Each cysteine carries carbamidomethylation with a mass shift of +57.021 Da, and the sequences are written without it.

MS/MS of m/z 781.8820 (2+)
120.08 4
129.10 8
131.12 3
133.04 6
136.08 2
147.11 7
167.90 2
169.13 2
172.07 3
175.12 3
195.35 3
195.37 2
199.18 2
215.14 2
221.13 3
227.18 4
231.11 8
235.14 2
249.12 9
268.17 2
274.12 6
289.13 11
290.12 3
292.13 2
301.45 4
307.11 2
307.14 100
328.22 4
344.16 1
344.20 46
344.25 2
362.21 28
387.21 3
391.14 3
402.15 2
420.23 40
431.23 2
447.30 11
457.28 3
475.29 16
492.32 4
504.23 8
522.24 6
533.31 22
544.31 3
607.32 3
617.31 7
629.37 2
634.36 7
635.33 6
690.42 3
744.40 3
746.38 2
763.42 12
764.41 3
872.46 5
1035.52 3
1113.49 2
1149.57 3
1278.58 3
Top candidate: GNIENYQDINQVR [85%]; else another sequence or form [15%]
PTMs: none; Precursor error: +0.6 ppm; Bonds covered: 8 of 12
Ions assigned:
- 175.12: y1
- 629.37: y5
- 744.40: y6
- 872.46: y7
- 1035.52: y8
- 1149.57: y9
- 1278.58: y10
- 172.07: b2
- 136.08: Y immonium

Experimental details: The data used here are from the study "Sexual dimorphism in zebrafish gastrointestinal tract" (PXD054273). Sample from Danio rerio. The sample: material: gastrointestinal tract. Protein digestion was performed with trypsin. MS instrument: Q Exactive HF | fragmentation: HCD.